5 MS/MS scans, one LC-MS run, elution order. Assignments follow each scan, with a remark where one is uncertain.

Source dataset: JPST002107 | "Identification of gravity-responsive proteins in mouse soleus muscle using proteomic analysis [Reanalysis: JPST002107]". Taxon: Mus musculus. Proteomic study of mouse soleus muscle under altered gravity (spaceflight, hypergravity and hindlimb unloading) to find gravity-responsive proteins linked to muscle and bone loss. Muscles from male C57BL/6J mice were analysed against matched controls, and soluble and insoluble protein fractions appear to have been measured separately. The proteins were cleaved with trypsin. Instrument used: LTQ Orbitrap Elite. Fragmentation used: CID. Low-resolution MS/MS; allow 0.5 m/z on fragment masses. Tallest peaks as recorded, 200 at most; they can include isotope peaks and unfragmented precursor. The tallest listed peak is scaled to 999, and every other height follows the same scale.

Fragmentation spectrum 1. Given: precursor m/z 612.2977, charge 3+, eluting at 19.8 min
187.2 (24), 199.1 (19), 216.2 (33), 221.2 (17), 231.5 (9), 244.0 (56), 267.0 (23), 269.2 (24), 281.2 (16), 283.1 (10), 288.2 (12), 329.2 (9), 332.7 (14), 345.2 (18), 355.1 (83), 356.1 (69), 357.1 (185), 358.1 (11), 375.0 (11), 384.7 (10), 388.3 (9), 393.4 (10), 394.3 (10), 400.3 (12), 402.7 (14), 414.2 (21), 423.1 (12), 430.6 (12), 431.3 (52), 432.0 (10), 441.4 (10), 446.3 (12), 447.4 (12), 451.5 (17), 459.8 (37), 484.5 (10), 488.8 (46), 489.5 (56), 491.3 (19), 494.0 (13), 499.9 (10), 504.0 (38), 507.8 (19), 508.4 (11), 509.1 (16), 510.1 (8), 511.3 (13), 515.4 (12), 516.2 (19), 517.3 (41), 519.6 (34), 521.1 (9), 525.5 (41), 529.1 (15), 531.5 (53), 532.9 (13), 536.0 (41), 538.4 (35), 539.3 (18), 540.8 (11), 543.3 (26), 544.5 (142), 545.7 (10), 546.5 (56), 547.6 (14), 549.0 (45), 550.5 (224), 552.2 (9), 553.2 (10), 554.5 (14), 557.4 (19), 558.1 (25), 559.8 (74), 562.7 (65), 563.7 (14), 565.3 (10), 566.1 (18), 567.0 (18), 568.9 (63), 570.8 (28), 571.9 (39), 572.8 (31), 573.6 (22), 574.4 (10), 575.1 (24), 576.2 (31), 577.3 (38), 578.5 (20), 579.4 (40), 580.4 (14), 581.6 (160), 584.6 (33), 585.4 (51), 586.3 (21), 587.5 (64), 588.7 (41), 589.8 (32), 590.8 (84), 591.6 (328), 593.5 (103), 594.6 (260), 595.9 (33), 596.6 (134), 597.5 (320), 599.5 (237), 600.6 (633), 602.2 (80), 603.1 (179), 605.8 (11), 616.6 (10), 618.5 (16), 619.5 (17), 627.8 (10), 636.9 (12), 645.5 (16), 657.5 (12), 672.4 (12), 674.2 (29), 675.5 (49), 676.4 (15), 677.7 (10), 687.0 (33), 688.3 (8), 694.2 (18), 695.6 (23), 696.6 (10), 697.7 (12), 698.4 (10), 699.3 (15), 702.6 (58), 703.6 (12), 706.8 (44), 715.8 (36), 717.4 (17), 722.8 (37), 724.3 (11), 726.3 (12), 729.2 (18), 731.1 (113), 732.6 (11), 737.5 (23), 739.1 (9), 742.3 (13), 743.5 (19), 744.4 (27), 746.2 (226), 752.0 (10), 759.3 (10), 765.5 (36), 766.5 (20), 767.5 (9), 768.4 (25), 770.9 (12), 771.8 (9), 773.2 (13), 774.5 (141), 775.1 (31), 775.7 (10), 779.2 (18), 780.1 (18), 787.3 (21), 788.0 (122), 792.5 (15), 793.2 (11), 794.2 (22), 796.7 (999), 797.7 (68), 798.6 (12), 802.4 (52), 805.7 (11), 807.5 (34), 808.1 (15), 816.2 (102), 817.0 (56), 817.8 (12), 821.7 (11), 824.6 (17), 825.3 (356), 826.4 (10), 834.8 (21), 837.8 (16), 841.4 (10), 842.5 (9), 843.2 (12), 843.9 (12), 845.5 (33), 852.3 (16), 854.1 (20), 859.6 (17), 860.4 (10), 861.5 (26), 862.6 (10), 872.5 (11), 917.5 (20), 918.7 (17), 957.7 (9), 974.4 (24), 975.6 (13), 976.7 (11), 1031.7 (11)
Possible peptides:
* GETSGRVDDNEETIK(+57.02)K (prob. 25%)
* (+57.02)-GETSGRVDDNEETIKK (prob. 20%)
* GETSGRVDDNEETIKK(+57.02) (prob. 10%)
* GETSGRVDDNEE(+57.02)TIKK (prob. 5%)
* another sequence or form (prob. 40%)
Annotation (best match):
187.2 → b2+
357.1 → b4-H2O+
358.1 → b4-H2O+ isotope
544.5 → y14-H2O+++
546.5 → y4+
547.6 → y4+ isotope
550.5 → y14+++
593.5 → y15+++
675.5 → y5+
676.4 → y5+ isotope
731.1 → y12++
774.5 → y13++
802.4 → b8+
816.2 → y14-H2O++ or y14-NH3++
825.3 → y14++

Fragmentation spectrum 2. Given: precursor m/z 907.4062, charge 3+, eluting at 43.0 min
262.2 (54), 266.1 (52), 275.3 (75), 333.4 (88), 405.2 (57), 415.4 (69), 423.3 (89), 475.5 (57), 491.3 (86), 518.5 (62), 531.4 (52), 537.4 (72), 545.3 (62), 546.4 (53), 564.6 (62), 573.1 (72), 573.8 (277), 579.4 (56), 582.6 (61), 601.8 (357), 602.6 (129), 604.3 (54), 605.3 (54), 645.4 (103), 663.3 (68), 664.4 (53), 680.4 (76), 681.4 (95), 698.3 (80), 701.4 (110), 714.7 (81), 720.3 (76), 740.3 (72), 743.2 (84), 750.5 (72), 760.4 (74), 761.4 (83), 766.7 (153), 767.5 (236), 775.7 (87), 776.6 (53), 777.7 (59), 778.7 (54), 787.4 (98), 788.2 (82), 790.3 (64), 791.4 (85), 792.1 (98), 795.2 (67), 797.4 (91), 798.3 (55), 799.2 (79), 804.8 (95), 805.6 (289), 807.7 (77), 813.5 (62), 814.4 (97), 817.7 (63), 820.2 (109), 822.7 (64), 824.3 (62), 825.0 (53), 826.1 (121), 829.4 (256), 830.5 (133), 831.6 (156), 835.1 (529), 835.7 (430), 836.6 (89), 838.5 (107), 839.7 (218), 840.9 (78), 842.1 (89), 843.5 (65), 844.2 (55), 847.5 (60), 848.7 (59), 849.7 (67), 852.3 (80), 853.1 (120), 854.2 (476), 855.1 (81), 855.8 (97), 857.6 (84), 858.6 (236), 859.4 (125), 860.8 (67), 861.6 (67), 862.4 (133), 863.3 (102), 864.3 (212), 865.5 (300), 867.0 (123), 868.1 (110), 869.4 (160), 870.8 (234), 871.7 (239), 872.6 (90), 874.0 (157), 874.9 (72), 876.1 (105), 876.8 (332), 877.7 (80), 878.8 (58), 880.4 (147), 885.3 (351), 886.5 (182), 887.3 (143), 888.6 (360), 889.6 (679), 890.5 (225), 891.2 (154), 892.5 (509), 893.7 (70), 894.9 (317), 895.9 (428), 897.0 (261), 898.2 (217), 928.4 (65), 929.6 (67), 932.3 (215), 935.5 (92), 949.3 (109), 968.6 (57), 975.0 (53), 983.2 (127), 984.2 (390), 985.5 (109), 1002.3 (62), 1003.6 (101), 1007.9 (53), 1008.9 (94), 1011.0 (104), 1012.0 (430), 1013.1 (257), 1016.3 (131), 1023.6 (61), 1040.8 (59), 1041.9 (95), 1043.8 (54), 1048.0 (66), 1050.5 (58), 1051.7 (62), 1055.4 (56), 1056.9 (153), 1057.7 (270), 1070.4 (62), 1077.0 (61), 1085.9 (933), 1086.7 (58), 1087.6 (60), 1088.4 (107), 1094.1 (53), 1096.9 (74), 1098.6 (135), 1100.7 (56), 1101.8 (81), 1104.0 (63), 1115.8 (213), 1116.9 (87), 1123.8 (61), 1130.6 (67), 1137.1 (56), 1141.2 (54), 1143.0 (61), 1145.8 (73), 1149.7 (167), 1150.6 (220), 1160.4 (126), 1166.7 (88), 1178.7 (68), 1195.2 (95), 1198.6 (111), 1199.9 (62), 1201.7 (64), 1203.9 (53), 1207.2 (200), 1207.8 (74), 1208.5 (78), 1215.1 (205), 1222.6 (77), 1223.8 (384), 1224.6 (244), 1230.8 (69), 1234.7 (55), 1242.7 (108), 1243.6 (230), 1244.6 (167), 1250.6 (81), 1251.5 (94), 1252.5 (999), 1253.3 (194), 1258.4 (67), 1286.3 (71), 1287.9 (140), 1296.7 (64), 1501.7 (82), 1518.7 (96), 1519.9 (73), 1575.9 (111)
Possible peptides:
* C(+57.02)FDKFC(+57.02)ANTC(+57.02)VDC(+57.02)RK(+57.02)PISADAK (prob. 70%)
* another sequence or form (prob. 30%)
Annotation:
333.4 → y3+
405.2 → b3-H2O+
423.3 → b3+
491.3 → y5+
601.8 → y10++
604.3 → y6+
698.3 → b5+
701.4 → y7+
835.1 → b20+++
839.7 → y14++ or b13++
854.2 → y21+++
869.4 → y8-NH3+
932.3 → y16++
1012.0 → y17++
1085.9 → y18++
1115.8 → b17++
1149.7 → y19++
1207.2 → y20++
1252.5 → b20++

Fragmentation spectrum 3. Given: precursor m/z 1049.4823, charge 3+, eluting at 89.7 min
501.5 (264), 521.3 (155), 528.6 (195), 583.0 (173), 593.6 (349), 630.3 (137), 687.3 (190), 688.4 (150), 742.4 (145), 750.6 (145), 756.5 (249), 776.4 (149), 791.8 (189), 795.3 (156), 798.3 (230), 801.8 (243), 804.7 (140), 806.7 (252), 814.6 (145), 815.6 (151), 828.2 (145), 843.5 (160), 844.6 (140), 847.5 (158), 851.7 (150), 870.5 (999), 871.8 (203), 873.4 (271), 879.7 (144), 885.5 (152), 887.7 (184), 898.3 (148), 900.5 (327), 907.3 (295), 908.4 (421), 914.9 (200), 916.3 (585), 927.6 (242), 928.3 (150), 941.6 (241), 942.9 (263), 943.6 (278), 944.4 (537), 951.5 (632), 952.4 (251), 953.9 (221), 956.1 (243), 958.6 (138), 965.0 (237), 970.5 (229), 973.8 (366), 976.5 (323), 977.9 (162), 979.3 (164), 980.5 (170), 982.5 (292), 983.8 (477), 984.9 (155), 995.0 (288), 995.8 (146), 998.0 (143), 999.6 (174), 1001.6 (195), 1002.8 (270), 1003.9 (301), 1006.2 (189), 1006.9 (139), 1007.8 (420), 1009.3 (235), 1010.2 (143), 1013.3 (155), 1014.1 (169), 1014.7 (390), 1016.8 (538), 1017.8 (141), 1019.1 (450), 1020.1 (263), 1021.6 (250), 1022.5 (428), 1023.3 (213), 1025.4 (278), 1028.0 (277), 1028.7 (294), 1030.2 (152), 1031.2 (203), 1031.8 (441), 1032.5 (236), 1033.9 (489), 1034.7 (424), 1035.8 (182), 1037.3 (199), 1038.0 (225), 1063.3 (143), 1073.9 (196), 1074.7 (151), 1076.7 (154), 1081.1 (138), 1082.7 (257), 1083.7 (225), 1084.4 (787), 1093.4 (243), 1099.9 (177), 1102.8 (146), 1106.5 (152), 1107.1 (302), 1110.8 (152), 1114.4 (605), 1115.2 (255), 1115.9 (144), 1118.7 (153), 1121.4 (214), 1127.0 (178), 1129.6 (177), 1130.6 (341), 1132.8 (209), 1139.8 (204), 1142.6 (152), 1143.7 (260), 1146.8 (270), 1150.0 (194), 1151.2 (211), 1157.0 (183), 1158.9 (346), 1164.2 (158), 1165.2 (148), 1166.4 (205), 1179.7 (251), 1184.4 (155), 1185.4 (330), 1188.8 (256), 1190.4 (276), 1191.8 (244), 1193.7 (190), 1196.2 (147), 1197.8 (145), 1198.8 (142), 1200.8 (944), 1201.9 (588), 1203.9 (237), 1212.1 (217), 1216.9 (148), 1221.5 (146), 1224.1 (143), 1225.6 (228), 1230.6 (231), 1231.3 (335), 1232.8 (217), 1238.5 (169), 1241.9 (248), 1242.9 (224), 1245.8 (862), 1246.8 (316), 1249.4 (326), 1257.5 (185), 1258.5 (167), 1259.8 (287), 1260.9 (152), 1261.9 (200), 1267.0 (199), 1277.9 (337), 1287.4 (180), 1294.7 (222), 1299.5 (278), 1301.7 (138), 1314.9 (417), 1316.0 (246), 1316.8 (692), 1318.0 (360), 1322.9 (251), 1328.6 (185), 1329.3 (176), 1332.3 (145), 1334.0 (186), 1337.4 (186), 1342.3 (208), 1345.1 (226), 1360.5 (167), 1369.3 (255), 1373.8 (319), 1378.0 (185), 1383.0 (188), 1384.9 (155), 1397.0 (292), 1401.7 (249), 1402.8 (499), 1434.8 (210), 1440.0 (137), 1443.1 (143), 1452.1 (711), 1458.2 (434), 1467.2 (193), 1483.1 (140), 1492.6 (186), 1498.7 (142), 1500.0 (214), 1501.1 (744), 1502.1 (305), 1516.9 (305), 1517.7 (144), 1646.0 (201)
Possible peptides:
* LTEDEVEK(+57.02)LMAGQEDSNGC(+57.02)INYEAFVK (prob. 20%)
* LTED(+57.02)EVEKLMAGQEDSNGC(+57.02)INYEAFVK (prob. 15%)
* LTE(+57.02)DEVEKLMAGQEDSNGC(+57.02)INYEAFVK (prob. 15%)
* (+57.02)-LTEDEVEKLMAGQEDSNGC(+57.02)INYEAFVK (prob. 10%)
* another sequence or form (prob. 40%)
Annotation (best match):
593.6 → y5+
756.5 → y6+
870.5 → y7+
887.7 → y15++
916.3 → y16++
951.5 → y17++
983.8 → y8+
984.9 → y8+ isotope
1001.6 → b8+
1002.8 → b18++
1073.9 → y19++ or b19-H2O++
1082.7 → b19++
1143.7 → y9+
1166.4 → y20++
1196.2 → b21++
1200.8 → y10+
1201.9 → y10+ isotope
1245.8 → b10+
1246.8 → b10+ isotope
1277.9 → b22++
1314.9 → y11+
1316.0 → y11+ isotope
1316.8 → b11+
1318.0 → b11+ isotope
1342.3 → b23++
1345.1 → y23++
1373.8 → b12+
1378.0 → b24++
1401.7 → y12+
1501.1 → b26++
1516.9 → y13+
1646.0 → y14+

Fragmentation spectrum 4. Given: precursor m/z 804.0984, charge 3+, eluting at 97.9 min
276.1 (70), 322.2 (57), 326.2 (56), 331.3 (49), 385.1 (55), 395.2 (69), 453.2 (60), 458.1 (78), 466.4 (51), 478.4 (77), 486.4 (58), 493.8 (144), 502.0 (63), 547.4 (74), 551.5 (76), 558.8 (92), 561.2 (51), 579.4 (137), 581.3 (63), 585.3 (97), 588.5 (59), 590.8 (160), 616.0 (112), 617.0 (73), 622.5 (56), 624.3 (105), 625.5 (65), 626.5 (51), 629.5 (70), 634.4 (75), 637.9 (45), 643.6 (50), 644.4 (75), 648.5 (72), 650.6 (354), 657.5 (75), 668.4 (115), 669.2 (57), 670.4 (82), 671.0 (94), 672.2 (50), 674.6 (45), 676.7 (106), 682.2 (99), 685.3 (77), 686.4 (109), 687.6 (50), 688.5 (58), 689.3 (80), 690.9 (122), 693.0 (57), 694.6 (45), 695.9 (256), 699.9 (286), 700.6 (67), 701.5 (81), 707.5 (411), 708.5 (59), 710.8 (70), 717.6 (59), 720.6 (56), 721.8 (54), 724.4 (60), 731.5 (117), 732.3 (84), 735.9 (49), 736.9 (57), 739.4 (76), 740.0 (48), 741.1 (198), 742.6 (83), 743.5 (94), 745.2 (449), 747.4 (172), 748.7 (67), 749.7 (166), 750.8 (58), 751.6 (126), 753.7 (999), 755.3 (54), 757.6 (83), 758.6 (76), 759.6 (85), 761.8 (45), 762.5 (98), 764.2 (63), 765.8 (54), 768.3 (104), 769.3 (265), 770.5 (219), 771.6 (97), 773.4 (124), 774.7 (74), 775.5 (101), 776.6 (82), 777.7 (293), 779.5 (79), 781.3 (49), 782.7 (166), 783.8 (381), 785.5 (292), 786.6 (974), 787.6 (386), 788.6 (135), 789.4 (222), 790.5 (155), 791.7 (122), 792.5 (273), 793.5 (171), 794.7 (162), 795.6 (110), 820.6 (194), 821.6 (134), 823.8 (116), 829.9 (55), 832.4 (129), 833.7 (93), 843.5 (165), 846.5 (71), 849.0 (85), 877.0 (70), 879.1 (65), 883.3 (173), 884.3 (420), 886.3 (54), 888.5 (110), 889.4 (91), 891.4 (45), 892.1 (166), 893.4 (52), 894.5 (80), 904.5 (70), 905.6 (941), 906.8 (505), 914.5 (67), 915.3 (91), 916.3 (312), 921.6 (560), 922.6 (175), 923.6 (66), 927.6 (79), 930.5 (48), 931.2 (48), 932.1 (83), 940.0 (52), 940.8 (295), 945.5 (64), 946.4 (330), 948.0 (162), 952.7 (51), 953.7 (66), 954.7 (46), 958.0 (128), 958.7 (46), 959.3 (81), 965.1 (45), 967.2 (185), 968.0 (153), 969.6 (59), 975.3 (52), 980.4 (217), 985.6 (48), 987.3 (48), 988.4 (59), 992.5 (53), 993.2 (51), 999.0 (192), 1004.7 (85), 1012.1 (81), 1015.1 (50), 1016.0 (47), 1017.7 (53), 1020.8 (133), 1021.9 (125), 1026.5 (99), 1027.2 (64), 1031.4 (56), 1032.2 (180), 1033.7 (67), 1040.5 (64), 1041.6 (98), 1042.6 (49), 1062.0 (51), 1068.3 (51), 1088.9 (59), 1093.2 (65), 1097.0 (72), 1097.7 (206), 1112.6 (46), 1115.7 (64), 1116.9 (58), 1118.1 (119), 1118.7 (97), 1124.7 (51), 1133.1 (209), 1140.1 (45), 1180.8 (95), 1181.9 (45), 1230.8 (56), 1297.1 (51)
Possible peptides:
* (+57.02)-IGVDNHVLPLDC(+57.02)VTLQTFLAK (prob. 20%)
* IGVDNH(+57.02)VLPLDC(+57.02)VTLQTFLAK (prob. 10%)
* IGVD(+57.02)NHVLPLDC(+57.02)VTLQTFLAK (prob. 5%)
* another sequence or form (prob. 65%)
Annotation (best match):
331.3 → y3+
478.4 → y4+
579.4 → y5+
616.0 → b11++
707.5 → y6+
708.5 → y6+ isotope
753.7 → y13++
792.5 → b7+
793.5 → b7+ isotope
820.6 → y7+
905.6 → b8+
916.3 → b16++
921.6 → y8+
922.6 → y8+ isotope
967.2 → b17++
1020.8 → y9+
1115.7 → b10+
1180.8 → y10+
1181.9 → y10+ isotope
1230.8 → b11+

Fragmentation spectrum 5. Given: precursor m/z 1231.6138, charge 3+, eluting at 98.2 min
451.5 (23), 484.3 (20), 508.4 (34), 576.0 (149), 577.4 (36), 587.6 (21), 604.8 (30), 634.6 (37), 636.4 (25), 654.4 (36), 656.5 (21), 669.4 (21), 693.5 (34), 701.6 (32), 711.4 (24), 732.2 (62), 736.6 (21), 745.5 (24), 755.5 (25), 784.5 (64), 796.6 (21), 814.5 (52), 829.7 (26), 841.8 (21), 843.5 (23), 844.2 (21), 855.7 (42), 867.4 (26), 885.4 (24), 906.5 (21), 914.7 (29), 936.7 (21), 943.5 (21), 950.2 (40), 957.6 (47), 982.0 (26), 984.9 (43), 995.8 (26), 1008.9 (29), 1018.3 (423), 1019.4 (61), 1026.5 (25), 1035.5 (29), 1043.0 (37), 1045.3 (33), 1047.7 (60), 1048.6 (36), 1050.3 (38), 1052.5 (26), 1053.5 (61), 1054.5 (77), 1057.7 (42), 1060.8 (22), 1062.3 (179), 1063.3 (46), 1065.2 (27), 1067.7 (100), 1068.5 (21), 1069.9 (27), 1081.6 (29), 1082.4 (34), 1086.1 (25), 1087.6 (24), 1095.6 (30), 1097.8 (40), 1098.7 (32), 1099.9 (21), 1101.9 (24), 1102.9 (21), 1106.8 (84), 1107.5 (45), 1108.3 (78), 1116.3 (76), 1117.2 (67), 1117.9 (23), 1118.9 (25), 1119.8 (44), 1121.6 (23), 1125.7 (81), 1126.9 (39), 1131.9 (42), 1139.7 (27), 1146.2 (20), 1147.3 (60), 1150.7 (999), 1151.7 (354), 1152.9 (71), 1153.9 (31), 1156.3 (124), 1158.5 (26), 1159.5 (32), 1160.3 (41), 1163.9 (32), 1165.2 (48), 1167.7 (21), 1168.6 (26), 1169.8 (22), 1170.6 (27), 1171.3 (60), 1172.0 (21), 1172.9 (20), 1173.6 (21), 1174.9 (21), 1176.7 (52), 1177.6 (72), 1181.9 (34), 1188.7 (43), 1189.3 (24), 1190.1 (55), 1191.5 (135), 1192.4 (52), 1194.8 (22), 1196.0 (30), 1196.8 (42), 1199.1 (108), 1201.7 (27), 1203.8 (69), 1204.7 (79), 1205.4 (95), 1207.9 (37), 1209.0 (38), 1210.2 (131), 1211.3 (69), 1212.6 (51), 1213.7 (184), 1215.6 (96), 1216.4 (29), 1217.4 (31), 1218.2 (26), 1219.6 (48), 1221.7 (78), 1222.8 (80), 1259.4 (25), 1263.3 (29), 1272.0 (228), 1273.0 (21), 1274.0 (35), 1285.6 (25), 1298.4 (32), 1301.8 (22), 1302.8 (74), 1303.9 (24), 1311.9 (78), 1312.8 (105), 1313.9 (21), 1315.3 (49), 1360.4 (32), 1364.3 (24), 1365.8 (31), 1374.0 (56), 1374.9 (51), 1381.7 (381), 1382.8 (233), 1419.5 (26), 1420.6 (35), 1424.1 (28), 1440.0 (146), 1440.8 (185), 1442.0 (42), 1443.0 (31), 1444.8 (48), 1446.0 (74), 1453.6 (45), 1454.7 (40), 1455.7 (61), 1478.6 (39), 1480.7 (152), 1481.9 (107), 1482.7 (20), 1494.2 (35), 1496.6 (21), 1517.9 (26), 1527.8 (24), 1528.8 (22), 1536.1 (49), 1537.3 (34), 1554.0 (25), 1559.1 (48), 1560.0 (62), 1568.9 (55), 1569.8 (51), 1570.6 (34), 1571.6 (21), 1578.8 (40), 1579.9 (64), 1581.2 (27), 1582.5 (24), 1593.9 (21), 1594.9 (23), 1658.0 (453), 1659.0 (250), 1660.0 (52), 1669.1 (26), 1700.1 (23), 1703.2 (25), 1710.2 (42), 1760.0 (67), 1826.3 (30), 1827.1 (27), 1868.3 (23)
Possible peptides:
* KC(+57.02)LGELIC(+57.02)TLNAANVPAGTEVVC(+57.02)APPTAYIDFAR via the M+1 peak (prob. 65%)
* KC(+57.02)LGELIC(+57.02)TLNAAN(+0.98)VPAGTEVVC(+57.02)APPTAYIDFAR (prob. 15%)
* another sequence or form (prob. 20%)
Annotation (best match):
508.4 → y4+
576.0 → y10++
784.5 → y6+
814.5 → b7+
1018.3 → y19++
1067.7 → y20++
1106.8 → b21++
1150.7 → y10+
1151.7 → y10+ isotope
1156.3 → b22++
1188.7 → b10+
1221.7 → y11+
1272.0 → b24++
1302.8 → b11+
1303.9 → b11+ isotope
1381.7 → y12+
1382.8 → y12+ isotope
1440.0 → y27++
1444.8 → b13+
1480.7 → y13+
1481.9 → y13+ isotope
1579.9 → y14+
1658.0 → b15+
1659.0 → b15+ isotope